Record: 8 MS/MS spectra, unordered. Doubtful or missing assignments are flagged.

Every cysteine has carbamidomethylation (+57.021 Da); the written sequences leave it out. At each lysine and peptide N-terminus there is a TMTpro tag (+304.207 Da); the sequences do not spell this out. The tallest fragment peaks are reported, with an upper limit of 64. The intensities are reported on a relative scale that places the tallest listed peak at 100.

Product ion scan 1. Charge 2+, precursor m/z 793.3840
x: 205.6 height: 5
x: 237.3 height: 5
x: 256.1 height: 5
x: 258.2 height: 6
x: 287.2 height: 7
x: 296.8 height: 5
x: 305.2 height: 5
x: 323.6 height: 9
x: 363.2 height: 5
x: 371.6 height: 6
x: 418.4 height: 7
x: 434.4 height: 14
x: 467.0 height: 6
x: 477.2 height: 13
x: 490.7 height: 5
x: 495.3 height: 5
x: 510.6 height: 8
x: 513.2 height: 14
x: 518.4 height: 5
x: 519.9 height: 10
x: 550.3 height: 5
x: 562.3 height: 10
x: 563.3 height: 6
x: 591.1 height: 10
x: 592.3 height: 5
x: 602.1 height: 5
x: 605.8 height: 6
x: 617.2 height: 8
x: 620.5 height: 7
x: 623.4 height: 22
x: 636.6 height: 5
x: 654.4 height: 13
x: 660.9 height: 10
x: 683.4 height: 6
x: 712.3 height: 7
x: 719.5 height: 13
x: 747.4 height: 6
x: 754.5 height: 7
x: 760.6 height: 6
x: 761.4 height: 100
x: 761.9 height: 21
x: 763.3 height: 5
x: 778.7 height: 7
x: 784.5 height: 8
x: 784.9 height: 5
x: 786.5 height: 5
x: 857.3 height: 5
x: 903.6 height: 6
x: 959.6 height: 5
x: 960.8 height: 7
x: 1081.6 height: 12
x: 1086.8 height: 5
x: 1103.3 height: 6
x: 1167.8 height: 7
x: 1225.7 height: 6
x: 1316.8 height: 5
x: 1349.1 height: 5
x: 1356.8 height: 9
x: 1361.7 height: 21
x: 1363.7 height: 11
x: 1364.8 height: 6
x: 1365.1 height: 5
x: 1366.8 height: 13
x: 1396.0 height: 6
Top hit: unassigned

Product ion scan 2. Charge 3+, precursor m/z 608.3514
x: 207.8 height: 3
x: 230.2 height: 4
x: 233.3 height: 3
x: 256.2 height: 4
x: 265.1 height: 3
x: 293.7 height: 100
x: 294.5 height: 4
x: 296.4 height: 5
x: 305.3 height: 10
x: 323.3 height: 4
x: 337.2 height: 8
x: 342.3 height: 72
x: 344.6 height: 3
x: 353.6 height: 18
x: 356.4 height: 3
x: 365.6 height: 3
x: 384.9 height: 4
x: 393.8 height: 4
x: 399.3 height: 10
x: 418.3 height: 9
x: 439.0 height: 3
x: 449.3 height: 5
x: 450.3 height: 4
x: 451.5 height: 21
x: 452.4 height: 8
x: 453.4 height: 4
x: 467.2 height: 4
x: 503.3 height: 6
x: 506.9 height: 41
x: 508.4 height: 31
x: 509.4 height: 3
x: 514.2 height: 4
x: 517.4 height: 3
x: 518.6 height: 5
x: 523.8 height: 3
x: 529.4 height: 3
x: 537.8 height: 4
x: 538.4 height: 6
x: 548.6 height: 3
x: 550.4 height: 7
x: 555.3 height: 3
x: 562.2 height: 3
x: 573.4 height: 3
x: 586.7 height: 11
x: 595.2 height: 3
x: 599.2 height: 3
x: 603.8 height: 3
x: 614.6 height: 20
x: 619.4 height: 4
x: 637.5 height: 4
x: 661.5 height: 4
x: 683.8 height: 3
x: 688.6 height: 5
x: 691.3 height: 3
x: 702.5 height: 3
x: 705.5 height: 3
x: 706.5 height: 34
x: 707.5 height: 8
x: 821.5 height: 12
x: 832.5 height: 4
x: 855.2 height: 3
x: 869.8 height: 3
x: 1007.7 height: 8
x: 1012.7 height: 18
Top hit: not identified

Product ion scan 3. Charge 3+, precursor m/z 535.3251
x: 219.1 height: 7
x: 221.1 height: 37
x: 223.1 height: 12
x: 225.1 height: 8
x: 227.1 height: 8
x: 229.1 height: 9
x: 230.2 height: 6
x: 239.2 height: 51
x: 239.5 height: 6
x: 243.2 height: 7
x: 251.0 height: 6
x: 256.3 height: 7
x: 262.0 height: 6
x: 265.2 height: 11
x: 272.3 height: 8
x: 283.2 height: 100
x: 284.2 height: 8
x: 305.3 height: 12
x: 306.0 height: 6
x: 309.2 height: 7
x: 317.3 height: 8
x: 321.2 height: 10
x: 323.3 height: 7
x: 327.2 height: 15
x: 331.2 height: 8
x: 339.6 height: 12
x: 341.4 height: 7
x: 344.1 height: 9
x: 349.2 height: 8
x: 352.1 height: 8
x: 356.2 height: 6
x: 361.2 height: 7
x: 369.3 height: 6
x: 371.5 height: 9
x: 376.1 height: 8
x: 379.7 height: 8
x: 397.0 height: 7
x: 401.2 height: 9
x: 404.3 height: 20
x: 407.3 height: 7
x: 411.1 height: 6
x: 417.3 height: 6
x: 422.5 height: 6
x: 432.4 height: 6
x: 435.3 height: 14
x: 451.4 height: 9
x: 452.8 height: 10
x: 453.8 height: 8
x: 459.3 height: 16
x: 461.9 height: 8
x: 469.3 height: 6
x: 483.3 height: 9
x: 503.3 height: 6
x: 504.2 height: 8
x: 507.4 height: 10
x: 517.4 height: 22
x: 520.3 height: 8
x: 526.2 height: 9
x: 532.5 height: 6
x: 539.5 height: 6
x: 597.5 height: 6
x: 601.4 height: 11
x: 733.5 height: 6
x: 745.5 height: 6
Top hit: unidentified

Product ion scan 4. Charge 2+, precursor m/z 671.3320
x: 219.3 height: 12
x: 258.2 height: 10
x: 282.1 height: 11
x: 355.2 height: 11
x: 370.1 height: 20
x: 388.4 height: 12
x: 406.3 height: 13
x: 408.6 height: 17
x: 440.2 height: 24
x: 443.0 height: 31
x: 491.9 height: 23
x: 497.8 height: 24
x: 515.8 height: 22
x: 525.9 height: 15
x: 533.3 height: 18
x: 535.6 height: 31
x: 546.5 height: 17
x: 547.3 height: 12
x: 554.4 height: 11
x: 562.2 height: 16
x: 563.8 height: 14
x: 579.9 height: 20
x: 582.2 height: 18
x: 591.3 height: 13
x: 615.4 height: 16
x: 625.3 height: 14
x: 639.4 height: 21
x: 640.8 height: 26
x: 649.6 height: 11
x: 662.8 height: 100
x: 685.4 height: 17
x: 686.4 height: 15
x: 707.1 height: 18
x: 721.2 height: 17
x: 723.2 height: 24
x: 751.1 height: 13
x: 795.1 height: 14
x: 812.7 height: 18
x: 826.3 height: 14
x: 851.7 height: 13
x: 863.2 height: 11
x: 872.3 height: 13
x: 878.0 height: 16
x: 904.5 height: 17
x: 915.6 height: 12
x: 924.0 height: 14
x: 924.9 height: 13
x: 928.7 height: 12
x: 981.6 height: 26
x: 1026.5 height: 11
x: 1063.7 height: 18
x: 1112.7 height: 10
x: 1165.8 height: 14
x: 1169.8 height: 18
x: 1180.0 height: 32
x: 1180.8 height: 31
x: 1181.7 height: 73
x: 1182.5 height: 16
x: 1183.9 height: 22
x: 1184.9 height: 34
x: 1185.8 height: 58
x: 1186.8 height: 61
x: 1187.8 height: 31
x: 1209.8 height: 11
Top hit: unknown

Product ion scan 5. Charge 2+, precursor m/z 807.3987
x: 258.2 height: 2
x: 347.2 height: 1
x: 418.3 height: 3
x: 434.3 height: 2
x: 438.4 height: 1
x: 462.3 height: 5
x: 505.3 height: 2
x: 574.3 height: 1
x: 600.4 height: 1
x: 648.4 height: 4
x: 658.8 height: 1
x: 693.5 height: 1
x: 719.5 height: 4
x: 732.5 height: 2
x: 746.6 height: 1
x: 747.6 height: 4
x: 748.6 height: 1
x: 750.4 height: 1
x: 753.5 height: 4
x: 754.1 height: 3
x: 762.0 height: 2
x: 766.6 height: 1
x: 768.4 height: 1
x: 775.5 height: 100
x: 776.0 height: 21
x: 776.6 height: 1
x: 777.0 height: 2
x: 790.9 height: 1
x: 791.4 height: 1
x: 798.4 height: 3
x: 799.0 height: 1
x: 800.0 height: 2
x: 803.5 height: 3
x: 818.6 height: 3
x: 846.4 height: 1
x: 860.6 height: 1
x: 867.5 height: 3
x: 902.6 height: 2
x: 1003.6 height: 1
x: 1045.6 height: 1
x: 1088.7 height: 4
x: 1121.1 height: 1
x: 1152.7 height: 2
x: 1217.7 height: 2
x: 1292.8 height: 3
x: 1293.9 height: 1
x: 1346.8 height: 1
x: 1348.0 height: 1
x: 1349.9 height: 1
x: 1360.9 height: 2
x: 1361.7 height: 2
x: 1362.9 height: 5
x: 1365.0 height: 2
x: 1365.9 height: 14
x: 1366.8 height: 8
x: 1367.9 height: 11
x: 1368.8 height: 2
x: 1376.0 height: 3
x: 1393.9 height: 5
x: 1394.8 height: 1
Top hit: unidentified

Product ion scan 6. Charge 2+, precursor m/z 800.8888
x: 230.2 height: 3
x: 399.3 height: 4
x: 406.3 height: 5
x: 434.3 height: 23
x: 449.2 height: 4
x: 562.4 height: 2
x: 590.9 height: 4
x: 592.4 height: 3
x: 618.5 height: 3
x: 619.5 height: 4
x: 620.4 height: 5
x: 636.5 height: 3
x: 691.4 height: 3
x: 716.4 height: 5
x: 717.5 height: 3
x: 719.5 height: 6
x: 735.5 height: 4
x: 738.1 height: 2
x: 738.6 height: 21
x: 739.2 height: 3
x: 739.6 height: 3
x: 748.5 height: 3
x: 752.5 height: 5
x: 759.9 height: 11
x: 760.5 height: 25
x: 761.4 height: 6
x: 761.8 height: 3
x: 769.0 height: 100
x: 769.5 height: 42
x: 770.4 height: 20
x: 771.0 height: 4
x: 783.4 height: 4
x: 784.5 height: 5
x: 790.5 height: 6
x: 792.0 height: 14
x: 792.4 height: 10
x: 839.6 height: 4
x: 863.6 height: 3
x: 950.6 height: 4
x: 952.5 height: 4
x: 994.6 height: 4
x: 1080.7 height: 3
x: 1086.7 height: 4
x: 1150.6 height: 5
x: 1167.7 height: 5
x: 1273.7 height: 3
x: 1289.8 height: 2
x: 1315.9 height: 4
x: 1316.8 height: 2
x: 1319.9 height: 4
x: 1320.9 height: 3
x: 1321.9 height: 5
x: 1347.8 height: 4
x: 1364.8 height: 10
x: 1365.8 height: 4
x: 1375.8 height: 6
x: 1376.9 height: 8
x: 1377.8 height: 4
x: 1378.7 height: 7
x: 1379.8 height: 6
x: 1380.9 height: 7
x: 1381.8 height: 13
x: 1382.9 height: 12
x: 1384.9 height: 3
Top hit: unknown

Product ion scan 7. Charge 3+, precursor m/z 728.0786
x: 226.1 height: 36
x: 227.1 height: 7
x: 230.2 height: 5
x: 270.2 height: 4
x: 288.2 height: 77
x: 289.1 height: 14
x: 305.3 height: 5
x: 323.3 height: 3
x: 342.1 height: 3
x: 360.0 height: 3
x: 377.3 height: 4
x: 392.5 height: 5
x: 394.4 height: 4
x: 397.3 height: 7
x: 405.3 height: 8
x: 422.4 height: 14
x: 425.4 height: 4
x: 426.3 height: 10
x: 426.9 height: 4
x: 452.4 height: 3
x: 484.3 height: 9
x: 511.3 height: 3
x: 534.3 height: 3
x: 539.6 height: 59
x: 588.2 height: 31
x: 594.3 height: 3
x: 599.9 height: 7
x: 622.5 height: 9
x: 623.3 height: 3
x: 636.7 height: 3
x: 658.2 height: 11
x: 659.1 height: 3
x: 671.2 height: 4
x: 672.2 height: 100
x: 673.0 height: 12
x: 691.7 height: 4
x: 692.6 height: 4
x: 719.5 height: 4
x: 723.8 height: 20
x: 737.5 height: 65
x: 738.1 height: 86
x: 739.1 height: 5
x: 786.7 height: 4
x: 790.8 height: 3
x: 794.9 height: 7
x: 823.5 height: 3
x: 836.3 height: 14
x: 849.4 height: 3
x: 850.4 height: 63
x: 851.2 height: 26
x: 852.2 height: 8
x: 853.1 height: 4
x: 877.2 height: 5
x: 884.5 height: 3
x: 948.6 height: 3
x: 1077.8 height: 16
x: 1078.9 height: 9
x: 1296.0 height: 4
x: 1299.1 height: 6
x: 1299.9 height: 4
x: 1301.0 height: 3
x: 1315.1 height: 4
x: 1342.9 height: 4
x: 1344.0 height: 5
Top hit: GGKPEPPAMPQPVPTA - 90%
Annotation: 270.2 = y3-H2O, 288.2 = y3, 426.3 = b3^2, 484.3 = y5, 539.6 = b5^2, 588.2 = b6^2, 594.3 = y6-H2O, 672.2 = b8^2, 737.5 = b9^2, 850.4 = b11^2, 948.6 = b4, 1077.8 = b5, 1078.9 = b5 iso1, 1342.9 = b8

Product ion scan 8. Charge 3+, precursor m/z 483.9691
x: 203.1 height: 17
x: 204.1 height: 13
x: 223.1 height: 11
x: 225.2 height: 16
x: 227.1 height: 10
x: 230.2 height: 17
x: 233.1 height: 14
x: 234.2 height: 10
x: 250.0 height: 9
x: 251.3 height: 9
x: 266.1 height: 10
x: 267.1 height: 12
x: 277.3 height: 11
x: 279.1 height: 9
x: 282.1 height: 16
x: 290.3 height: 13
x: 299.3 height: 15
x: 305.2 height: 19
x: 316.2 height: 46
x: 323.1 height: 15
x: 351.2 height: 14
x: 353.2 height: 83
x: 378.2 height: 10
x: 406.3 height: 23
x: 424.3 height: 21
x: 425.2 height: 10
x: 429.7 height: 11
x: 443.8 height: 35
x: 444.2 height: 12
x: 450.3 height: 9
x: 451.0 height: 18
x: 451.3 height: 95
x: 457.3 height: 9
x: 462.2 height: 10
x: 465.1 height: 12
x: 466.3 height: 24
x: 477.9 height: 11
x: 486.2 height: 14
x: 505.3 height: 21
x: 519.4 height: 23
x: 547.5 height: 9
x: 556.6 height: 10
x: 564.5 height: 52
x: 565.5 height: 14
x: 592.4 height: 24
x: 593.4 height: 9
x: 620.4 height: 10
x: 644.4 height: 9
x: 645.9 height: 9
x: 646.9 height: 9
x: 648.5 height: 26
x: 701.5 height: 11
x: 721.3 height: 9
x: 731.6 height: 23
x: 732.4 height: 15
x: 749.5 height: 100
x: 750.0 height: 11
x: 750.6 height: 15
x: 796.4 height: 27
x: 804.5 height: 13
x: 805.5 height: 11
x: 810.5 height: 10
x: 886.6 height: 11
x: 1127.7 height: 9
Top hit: TLTEHLK - 85%
Annotation: 406.3 = b1, 443.8 = b5^2, 451.3 = y1, 466.3 = y5^2, 519.4 = b2, 564.5 = y2, 565.5 = y2 iso1, 592.4 = a3, 620.4 = b3, 701.5 = y3, 749.5 = b4

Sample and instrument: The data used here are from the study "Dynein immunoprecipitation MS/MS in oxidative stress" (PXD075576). Organism(s): Homo sapiens. The proteins had been digested by trypsin. Peptides were fragmented with HCD and the spectra were recorded on Orbitrap Eclipse. Fragment m/z values are accurate only to about 0.5.